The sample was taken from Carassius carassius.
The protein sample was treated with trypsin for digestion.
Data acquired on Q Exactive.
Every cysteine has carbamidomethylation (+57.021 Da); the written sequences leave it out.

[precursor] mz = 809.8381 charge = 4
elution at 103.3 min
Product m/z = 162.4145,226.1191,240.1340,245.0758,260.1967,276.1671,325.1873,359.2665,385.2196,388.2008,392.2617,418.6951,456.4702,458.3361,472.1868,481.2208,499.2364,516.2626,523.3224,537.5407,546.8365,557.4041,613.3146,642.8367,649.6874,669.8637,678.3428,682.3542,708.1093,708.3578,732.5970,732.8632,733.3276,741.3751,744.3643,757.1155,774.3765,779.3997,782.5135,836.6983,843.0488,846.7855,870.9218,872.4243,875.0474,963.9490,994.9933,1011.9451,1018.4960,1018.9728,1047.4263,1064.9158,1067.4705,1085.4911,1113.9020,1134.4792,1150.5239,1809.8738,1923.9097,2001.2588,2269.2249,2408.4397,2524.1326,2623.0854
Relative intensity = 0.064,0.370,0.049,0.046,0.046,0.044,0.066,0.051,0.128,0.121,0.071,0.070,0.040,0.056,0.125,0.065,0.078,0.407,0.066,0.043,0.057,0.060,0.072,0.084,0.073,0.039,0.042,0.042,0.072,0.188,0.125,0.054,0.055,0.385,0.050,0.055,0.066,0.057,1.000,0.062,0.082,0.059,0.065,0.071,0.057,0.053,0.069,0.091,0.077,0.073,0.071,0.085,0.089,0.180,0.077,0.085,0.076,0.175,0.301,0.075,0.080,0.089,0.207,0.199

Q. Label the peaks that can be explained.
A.
  260.1967 y2 +LK
  359.2665 y3 +V
  458.3361 y4 +V
  557.4041 y5 +V
  782.5135 y7 +PQ
  779.3997 y13^2
  385.2196 b3 +KQQ
  516.2626 b4 +M
  613.3146 b5 +P
  741.3751 b6 +Q
  872.4243 b7 +M
  1011.9451 y18-H3PO4^2
  2623.0854 y23-H3PO4
  240.1340 b2-NH3
  499.2364 b4-NH3
  325.1873 internal PQV
  472.1868 internal PQMD
  523.3224 internal PQVVV

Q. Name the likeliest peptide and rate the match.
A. KQQMPQMDEDS[+79.9663]GGS[+79.9663]DREDEMPQVVVLK
Reliability: 0.99

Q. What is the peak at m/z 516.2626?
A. m/z 516.2626 is assigned as b4, that is, the first 4 residues (KQQM), charge 1+.

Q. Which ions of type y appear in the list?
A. y2, y3, y4, y5, y7 and y13.